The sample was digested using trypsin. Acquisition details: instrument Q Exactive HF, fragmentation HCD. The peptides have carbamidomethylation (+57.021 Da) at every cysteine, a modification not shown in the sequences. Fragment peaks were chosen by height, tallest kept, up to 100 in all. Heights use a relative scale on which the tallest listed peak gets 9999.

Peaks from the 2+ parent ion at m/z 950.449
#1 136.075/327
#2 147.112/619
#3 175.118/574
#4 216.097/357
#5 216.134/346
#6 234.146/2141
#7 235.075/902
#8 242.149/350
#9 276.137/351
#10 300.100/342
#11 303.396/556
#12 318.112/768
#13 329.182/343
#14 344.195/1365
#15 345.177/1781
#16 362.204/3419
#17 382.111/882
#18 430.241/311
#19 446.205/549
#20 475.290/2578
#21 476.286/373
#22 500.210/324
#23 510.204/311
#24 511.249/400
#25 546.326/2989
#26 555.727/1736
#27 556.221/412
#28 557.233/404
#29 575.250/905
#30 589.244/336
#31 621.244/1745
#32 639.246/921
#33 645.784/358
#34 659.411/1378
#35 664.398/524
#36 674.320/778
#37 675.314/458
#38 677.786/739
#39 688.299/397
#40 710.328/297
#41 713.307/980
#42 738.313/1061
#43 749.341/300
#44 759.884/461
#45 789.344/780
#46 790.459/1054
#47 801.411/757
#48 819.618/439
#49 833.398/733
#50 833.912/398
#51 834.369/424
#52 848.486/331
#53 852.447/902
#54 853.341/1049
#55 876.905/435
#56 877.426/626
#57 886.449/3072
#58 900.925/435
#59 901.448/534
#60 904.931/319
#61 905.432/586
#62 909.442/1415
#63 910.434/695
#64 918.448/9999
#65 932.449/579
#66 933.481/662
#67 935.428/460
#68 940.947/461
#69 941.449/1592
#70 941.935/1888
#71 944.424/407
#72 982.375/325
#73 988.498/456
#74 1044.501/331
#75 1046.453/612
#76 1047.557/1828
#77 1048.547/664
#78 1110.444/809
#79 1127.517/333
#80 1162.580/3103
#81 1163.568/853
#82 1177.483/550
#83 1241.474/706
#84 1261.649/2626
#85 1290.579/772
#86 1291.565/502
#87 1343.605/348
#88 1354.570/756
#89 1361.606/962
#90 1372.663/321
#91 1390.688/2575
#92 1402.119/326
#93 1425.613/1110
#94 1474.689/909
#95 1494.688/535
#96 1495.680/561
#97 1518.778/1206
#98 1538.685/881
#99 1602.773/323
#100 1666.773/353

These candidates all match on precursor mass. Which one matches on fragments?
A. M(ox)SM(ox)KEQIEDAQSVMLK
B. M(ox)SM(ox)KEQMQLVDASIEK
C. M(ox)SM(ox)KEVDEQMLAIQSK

Answer C: M(ox)SM(ox)KEVDEQMLAIQSK. Ion types: b and y; matched: 10 for A, 10 for B and 31 for C.

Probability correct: 99%
Matched peaks:
y(1)	147.112
internal QS	216.097
y(2)-H2O	216.134
y(2)	234.146
b(2)	235.075
internal IQ	242.149
internal M(ox)K	276.137
b(3)-CH4SO	318.112
internal IQS	329.182
y(3)-H2O	344.195
y(3)-NH3	345.177
y(3)	362.204
b(3)	382.111
b(4)-CH4SO	446.205
y(4)	475.290
b(4)	510.204
y(5)	546.326
b(9)^2+	555.727
b(5)-CH4SO	575.250
b(10)^2+	621.244
b(5)	639.246
y(6)	659.411
b(6)-CH4SO	674.320
b(11)^2+	677.786
b(12)^2+	713.307
b(6)	738.313
y(13)^2+	759.884
b(7)-CH4SO	789.344
y(7)	790.459
y(14)-CH4SO^2+	801.411
y(14)^2+	833.398
b(7)	853.341
prec-CH4SO^2+	918.448
prec-H2O^2+	941.449
prec-NH3^2+	941.935
b(8)	982.375
b(9)-CH4SO	1046.453
y(9)	1047.557
b(9)	1110.444
y(10)	1162.580
b(10)-CH4SO	1177.483
b(10)	1241.474
y(11)	1261.649
b(11)-CH4SO	1290.579
b(11)	1354.570
b(12)-CH4SO	1361.606
y(12)-H2O	1372.663
y(12)	1390.688
b(12)	1425.613
b(13)-CH4SO	1474.689
y(13)	1518.778
b(13)	1538.685
b(14)	1666.773